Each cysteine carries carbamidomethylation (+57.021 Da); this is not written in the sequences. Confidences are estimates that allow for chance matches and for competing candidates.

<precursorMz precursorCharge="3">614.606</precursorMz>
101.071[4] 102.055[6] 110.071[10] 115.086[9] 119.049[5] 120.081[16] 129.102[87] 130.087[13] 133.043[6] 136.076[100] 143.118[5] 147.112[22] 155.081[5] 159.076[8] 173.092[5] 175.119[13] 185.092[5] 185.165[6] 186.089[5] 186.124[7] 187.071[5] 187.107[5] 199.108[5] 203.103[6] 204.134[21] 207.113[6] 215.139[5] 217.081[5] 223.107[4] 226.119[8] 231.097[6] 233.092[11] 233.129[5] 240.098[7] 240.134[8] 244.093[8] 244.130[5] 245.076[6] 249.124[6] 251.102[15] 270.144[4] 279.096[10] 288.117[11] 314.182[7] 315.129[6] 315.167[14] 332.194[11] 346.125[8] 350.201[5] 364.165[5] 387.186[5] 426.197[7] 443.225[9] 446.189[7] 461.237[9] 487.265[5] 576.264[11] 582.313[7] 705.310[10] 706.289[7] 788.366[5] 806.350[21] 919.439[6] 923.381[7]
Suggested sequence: YDSDKDQALTEDEQGK (confident, 99%)
Mods: none | Molecular formula: C75H116N20O34 | Backbone bonds with an ion: 9 of 15 | Neutral mass: 1840.796 Da
Peaks accounted for:
101.071[4][Q immonium] 102.055[6][E immonium] 110.071[10][?] 115.086[9][?] 119.049[5][?] 120.081[16][?] 129.102[87][y1-H2O] 130.087[13][y1-NH3] 133.043[6][?] 136.076[100][Y immonium] 143.118[5][?] 147.112[22][y1] 155.081[5][?] 159.076[8][?] 173.092[5][?] 175.119[13][?] 185.092[5][?] 185.165[6][?] 186.089[5][internal-QG] 186.124[7][y2-H2O] 187.071[5][?] 187.107[5][y2-NH3] 199.108[5][?] 203.103[6][internal-TE-CO] 204.134[21][y2] 207.113[6][?] 215.139[5][internal-LT] 217.081[5][internal-ED-CO] 223.107[4][?] 226.119[8][?] 231.097[6][internal-TE] 233.092[11][?] 233.129[5][?] 240.098[7][?] 240.134[8][?] 244.093[8][internal-DQ] 244.130[5][internal-DK] 245.076[6][internal-ED] 249.124[6][?] 251.102[15][a2] 270.144[4][?] 279.096[10][b2] 288.117[11][?] 314.182[7][y3-H2O] 315.129[6][internal-DQA] 315.167[14][y3-NH3] 332.194[11][y3] 346.125[8][internal-TED] 350.201[5][?] 364.165[5][?] 387.186[5][?] 426.197[7][?] 443.225[9][y4-H2O] 446.189[7][internal-DSDK] 461.237[9][y4] 487.265[5][?] 576.264[11][y5] 582.313[7][?] 705.310[10][y6] 706.289[7][?] 788.366[5][?] 806.350[21][y7] 919.439[6][y8] 923.381[7][b8]

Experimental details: Experimental condition: run type: standard. Precursor fragmentation: HCD. Sample: chemically synthesised peptides.